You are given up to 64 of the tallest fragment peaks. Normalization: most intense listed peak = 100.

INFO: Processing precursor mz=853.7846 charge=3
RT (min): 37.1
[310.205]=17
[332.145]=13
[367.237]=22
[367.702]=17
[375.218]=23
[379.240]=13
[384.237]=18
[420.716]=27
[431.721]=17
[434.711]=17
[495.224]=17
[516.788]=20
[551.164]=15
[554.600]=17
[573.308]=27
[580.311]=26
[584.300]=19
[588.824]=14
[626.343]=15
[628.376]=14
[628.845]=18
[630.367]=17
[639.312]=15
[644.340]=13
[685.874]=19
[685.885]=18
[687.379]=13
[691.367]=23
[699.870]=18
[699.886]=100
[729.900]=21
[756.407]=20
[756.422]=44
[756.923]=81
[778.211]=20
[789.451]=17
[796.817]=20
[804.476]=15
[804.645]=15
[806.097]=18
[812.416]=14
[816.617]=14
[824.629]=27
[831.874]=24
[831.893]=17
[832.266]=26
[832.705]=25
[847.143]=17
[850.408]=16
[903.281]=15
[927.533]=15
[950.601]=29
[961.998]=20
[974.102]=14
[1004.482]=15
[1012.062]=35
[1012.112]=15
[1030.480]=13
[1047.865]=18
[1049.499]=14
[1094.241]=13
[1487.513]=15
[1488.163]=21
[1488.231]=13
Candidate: NFLVRSSNNLGPVLPPTNVGSNTY-[Amidated]
Confidence: 60%
Assignments:
ion	m/z
b10++	573.308
b5+	630.367
y6+	639.312
b13-NH3++	691.367
b14++	756.422

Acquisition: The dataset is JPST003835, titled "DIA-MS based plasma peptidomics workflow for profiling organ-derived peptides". The sample comes from Mus musculus. Experimental condition: material: pancreas; extract: endogenous peptide extract. Protease: none. Spectra from timsTOF HT.